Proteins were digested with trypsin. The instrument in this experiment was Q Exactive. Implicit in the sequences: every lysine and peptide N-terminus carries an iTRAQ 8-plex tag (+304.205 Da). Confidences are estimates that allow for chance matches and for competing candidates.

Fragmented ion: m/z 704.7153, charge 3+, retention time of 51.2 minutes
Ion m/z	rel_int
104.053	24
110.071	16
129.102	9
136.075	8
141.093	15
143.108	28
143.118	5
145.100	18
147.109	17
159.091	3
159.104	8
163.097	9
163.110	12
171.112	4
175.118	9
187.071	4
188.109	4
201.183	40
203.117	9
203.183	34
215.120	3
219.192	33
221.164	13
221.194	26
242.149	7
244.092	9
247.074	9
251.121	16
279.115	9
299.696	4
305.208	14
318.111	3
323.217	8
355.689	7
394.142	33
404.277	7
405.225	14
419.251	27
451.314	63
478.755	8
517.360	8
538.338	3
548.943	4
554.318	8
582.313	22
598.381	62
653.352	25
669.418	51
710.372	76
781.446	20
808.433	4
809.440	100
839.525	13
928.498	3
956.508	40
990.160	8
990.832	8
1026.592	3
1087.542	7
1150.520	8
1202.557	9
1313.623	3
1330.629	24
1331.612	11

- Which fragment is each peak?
  - 809.440: b5
- 710.372: b4
- 451.314: y1
- 598.381: y2
- 669.418: y3
- 956.508: b6
- 394.142: internal-FMD
- 419.251: b1
- 653.352: b3
- 104.053: Imm-M
- 1330.629: b10
- 582.313: b2
- 781.446: a5
- 251.121: internal-FM-28
- 305.208: cleaved tag
- 839.525: y5
- 1202.557: b8
- 247.074: internal-MD
- 244.092: internal-DAG
- 279.115: internal-FM
- 554.318: a2
- 136.075: Imm-Y
- 1087.542: b7
- 242.149: internal-AGL
- 143.118: internal-GL-28
- 187.071: internal-DA
- 171.112: internal-GL
- 299.696: y2^2+
- 318.111: internal-MDA

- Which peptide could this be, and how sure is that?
  NYAGVFMDAGLAFK (prob. 99%)

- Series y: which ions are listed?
  y1, y2, y3 and y5.

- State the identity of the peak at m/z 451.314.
  m/z 451.314 is labelled y1, which refers to the last residue (K), charge 1+.